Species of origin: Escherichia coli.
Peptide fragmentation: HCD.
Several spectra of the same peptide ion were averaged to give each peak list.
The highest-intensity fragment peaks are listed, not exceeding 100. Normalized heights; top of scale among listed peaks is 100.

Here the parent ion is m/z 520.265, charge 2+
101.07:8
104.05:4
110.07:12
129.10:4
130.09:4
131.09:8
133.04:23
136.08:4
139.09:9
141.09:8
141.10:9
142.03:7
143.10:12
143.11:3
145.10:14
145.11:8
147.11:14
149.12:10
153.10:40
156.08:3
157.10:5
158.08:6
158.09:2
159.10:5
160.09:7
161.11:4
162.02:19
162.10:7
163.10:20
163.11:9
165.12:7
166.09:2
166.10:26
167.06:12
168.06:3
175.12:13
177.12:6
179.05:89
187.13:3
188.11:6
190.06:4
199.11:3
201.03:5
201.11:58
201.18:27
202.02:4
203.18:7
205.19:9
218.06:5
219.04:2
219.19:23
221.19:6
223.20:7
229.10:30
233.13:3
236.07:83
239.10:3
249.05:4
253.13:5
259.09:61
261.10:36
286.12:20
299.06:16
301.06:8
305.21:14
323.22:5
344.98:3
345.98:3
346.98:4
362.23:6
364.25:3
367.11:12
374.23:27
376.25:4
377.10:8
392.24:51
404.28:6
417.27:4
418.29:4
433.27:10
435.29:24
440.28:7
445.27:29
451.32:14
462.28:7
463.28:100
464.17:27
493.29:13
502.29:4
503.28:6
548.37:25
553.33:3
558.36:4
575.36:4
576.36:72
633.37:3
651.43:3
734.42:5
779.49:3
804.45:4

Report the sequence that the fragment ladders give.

The precursor at m/z 520.265, charge 2+, has a neutral mass of 1038.515 Da.

Start at 19.018 (water plus a proton) and follow the y series from the C-terminus:
y(n) 179.05: +160.03 = maybe C + G; order not shown
y(n) 236.07: +57.02 = G
y(n) 367.11: +131.04 = M
y(n) 464.17: +97.06 = P
From the last y ion up to MH+: 575.35 = maybe D + R, after taking off the terminal +304.21; order not shown

b series (read from the N-terminus; start 1.007, a proton):
b1 392.24: +391.23 = S with the terminal +304.21
b2 463.28: +71.04 = A
b3 576.36: +113.08 = L/I
b5 804.45: +228.09 = maybe M + P, or N + N; order not shown
Remaining mass between the last b ion and MH+ - H2O: 217.06 = maybe C + N; order not shown

These singly charged ions give only part of the sequence: (+304.21)-SALPMG{160.03}. Each L may be isoleucine.

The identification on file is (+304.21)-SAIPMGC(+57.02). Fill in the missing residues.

C(+57.02) accounts for the 160.03 gap (calc. 160.031).
Whole peptide: calculated 1038.514 Da, measured 1038.515.

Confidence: 0.99
Interpreted peaks:
  104.05 imm M
  133.04 imm C(cam)
  179.05 y1
  218.06 y2-H2O
  236.07 y2
  286.12 int. PMG
  305.21 tag ion
  364.25 a1
  367.11 y3
  392.24 b1
  435.29 a2
  445.27 b2-H2O
  463.28 b2
  464.17 y4
  548.37 a3
  558.36 b3-H2O
  576.36 b3
  804.45 b5